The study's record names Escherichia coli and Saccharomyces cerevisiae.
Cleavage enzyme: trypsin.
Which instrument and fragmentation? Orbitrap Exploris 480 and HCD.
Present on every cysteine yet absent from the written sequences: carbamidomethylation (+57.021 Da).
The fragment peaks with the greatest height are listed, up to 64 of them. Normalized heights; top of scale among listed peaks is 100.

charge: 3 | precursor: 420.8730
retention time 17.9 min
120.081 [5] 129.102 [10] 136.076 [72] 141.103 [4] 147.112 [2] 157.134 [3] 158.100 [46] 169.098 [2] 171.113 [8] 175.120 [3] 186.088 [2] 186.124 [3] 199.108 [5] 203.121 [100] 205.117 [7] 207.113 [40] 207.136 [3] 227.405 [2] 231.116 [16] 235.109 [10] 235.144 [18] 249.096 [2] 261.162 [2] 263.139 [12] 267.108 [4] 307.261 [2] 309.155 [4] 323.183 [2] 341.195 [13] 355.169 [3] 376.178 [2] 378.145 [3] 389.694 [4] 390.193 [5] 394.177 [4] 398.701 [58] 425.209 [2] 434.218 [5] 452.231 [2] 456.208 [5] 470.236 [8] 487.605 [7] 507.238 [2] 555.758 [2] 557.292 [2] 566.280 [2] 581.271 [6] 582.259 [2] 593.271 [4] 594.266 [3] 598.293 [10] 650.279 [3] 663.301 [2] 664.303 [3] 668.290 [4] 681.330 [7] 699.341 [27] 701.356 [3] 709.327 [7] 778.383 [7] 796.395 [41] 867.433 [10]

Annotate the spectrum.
[(147.112, "y1 +K"), (341.195, "y3 +HG"), (470.236, "y4 +E"), (598.293, "y5 +Q"), (699.341, "y6 +T"), (796.395, "y7 +P"), (398.701, "y7 2+"), (867.433, "y8 +A"), (434.218, "y8 2+"), (231.116, "b2 +MV"), (394.177, "b3 +Y"), (129.102, "y1-H2O"), (186.124, "y2-H2O"), (323.183, "y3-H2O"), (581.271, "y5-NH3"), (681.330, "y6-H2O"), (778.383, "y7-H2O"), (389.694, "y7-H2O 2+"), (425.209, "y8-H2O 2+"), (507.238, "y9-NH3 2+"), (203.121, "a2"), (141.103, "int(AP-CO)"), (169.098, "int(AP)"), (171.113, "int(PT-CO)"), (199.108, "int(PT)"), (207.113, "int(YA-CO)"), (235.109, "int(YA)"), (235.144, "int(VY-CO)"), (249.096, "int(EH-H2O)"), (263.139, "int(VY)"), (267.108, "int(EH)"), (456.208, "int(PTQE)"), (593.271, "int(PTQEH)"), (136.076, "Imm-Y")]

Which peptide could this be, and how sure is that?
  MVYAPTQEHGK	99%

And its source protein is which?
Phosphoenolpyruvate synthase (ppsA, P23538, Escherichia coli), residues 267 to 277.

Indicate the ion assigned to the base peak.
mz=203.121; ion=a2; description=the first 2 residues (MV), charge 1+, minus CO

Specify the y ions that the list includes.
y1, y3, y4, y5, y6, y7 and y8.